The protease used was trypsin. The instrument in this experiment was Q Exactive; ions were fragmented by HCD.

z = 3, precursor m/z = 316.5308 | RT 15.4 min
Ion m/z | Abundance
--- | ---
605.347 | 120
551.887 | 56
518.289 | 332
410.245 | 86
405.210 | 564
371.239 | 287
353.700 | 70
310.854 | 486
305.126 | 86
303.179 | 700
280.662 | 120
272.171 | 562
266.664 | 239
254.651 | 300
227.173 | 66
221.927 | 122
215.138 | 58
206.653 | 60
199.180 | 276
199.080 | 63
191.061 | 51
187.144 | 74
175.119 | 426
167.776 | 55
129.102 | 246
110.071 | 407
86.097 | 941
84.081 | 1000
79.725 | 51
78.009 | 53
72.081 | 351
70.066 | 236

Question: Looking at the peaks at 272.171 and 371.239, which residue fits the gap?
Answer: The distance between the peaks is 99.068, which fits the residue mass of valine (V), 99.068.

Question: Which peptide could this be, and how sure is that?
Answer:
#1 KLTPHVPR 0.99

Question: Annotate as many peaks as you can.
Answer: immonium P (70.066), immonium V (72.081), immonium K-NH3 (84.081), immonium L/I (86.097), immonium H (110.071), y1 (175.119), internal LT-CO (187.144), internal LT (215.138), y4++ (254.651), y2 (272.171), b5-NH3++ (280.662), y5++ (303.179), precursor-NH3+++ (310.854), y6++ (353.700), y3 (371.239), y7++ (410.245), y5 (605.347)

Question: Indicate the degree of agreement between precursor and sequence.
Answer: A theoretical m/z of 316.5310 puts the error at -0.7 ppm.

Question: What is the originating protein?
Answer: Regucalcin (PSYICH_LOCUS7004, A0A9P0CTA7), residues 147 to 154.